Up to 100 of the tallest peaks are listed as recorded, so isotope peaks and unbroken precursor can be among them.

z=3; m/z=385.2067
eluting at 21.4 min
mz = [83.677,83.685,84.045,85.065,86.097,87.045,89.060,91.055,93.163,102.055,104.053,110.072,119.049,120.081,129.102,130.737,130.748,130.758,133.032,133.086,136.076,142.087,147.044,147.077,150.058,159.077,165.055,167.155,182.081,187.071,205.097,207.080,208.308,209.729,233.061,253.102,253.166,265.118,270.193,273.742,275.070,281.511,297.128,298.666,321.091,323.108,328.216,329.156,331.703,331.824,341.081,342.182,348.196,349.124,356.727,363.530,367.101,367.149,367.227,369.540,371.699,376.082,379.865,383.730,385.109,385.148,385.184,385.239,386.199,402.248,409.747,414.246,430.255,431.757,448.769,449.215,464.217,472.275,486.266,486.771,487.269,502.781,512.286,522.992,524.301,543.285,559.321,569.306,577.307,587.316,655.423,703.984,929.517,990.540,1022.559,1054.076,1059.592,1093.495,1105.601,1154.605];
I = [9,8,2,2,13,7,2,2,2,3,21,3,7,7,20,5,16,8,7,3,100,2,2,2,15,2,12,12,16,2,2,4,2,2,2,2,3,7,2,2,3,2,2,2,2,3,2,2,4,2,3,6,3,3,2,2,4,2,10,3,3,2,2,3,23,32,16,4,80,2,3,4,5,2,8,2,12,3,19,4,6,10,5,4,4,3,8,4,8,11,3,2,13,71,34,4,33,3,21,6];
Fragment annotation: 150.058 y1, 207.080 y2, 464.217 y4, 990.540 y8, 449.215 b3, 577.307 b4, 409.747 b6++, 502.781 b8++, 929.517 b7-H2O, 265.118 a2, 414.246 internal-ERK, 84.045 E-H2O immonium, 86.097 L/I immonium, 102.055 E immonium, 104.053 M immonium, 136.076 Y immonium
Best match: YERKIKEGM
How sure: 99%
Elemental formula: C50H84N14O15S; Theoretical neutral mass: 1152.5961 Da; Error: +1.9 ppm; Matched intensity: 33%; Bond coverage: 7 of 8; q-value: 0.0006; Organism: Homo sapiens; Residues whose order the peaks leave open: E2-R3

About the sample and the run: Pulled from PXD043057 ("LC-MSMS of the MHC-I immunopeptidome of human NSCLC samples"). Sample: Homo sapiens. Sample details: material: lung tumor tissue; clinical group: non-small cell lung carcinoma; extract: MHC class I immunoprecipitation (W6/32), eluted peptides. The peptides went into the measurement without being digested by a protease. Acquired on orbitrap.